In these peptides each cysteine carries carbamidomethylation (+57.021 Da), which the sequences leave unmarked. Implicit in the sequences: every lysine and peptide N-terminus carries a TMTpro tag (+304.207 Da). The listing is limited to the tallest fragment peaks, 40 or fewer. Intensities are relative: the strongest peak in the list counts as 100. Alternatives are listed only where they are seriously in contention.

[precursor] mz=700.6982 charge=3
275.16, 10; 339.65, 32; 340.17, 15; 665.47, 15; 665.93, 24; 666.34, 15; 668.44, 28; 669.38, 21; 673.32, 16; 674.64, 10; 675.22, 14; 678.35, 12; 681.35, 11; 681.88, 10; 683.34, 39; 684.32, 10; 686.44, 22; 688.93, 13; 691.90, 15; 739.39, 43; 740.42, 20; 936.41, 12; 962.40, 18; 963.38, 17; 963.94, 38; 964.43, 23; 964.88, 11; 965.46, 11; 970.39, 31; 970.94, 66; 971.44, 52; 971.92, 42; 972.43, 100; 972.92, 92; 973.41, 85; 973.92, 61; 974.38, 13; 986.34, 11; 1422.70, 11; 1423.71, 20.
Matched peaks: 739.39 b4, 963.94 b15²⁺, 339.65 y5²⁺, 668.44 b3, 964.43 b6, 740.42 b4 isotope, 678.35 y5, 681.35 y12²⁺, 1422.70 b11, 275.16 y4²⁺
Leading candidate: SLYAPQGTGQDEAFRR, very likely, 90%
Mods: only the fixed ones
Molecular formula: C85[13C]7H143N25[15N]2O29
Calculated monoisotopic mass: 2099.0721 Da
Mass error: +0.3 ppm
Intensity explained: 21%
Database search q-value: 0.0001
From protein: NACHT domain-containing protein (KY5_5714c, A0A291QGJ9)
Protein positions: 188-203
Organism: Streptomyces formicae
Order taken from the database: S1-Y3, P5-Q6, G7-D11, A13-R15

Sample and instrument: This one is from Streptomyces formicae. Sample details: material: whole-cell biomass; medium: SFM agar; time: 5 days growth. enzyme=trypsin. Instrument: Orbitrap Eclipse (fragmentation by CID). Fragment masses are of low resolution, good to about 0.5 m/z.